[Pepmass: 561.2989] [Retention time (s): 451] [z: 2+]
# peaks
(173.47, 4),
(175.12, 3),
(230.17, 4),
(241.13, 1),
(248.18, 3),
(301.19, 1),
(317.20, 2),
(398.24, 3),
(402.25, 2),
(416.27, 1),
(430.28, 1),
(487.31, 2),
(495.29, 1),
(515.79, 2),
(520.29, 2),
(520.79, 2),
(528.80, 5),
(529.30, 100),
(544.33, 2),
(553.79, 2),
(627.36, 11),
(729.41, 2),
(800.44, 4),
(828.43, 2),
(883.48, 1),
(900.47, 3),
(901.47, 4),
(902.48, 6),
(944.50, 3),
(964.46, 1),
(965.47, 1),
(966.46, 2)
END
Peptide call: [TMT6plex]-SINQGAM[Oxidation]R
Confidence: probable
Modified residues: a TMT 6/10/11-plex tag on the N-terminus and oxidation on M7 | Precursor mass error: -2.6 ppm | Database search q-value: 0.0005 | Taxon: Chaetomium thermophilum
Annotated peaks: {"175.12": "y1", "317.20": "b1", "430.28": "b2", "544.33": "b3", "729.41": "b5", "800.44": "b6", "883.48": "b7-CH4SO", "529.30": "prec-CH4SO++", "230.17": "cleaved tag"}

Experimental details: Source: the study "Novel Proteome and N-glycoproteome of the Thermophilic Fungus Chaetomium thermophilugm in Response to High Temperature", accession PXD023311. Species: Thermochaetoides thermophila. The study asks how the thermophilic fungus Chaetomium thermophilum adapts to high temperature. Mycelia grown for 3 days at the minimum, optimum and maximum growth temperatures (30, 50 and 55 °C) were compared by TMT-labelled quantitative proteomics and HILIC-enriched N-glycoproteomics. Digestion enzyme: trypsin. MS instrument: Q Exactive Plus | fragmentation: HCD.